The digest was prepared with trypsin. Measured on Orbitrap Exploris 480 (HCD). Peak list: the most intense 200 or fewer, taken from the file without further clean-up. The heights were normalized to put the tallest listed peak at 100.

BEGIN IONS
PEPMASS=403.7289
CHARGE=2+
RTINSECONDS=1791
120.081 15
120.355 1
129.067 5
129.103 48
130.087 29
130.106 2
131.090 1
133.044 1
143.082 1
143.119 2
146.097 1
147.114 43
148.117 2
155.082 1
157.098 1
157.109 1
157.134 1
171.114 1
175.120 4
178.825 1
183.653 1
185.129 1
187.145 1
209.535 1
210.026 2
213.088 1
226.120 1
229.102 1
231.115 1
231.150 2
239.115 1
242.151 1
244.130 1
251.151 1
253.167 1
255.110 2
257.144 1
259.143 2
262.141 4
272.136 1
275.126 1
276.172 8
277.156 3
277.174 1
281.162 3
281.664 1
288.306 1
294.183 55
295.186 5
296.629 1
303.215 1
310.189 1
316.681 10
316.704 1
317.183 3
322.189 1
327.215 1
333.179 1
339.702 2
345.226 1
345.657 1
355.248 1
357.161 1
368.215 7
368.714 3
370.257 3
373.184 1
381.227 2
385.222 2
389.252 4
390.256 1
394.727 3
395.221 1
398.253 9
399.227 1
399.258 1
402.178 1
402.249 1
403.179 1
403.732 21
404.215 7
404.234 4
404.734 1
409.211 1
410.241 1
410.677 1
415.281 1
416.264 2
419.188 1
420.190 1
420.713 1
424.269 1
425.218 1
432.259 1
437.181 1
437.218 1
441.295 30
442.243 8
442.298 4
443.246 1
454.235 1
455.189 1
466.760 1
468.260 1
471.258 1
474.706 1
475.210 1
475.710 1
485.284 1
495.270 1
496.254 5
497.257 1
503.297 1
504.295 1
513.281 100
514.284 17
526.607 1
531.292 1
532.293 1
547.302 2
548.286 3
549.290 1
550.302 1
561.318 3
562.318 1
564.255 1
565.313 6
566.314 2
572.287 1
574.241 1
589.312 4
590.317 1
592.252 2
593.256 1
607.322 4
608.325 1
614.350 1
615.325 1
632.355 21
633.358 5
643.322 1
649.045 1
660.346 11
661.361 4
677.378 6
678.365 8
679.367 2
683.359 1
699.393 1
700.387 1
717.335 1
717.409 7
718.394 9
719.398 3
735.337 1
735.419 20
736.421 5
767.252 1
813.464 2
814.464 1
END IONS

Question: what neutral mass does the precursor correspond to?
Subtract 1.00728 from the m/z and multiply the result by 2: 805.443 Da.

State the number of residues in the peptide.
It has 7 residues.

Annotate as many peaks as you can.
147.114: y1
294.183: y2
409.211: y3
565.313: y4
339.702: y5^2
735.419: y6
368.215: y6^2
129.067: b2
242.151: b3
398.253: b4
513.281: b5
257.144: b5^2
660.346: b6
129.103: y1-18
130.087: y1-17
276.172: y2-18
277.156: y2-17
547.302: y4-18
548.286: y4-17
717.409: y6-18
718.394: y6-17
381.227: b4-17
495.270: b5-18
496.254: b5-17
643.322: b6-17
370.257: a4
485.284: a5
632.355: a6
394.727: precursor-18^2
395.221: precursor-17^2
403.732: precursor^2
143.119: GI-28 internal
171.114: GI internal
272.136: RD internal
327.215: GIR internal
385.222: IRD internal
442.243: GIRD internal
532.293: IRDF internal
120.081: imm(F)
130.106: y1-18 13C
131.090: y1-17 13C
148.117: y1 13C
277.174: y2-18 13C
295.186: y2 13C
368.714: y6^2 13C
399.258: b4 13C
404.234: precursor^2 13C
404.734: precursor^2 13C2
443.246: GIRD internal 13C
497.257: b5-17 13C
514.284: b5 13C
549.290: y4-17 13C
566.314: y4 13C
633.358: a6 13C
719.398: y6-17 13C
736.421: y6 13C

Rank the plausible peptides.
AGIRDFK [very high, 99%]

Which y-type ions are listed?
y1, y2, y3, y4, y5 and y6.

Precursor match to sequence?
Calculated m/z 403.7296 implies an error of -1.7 ppm.

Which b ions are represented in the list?
b2, b3, b4, b5 and b6.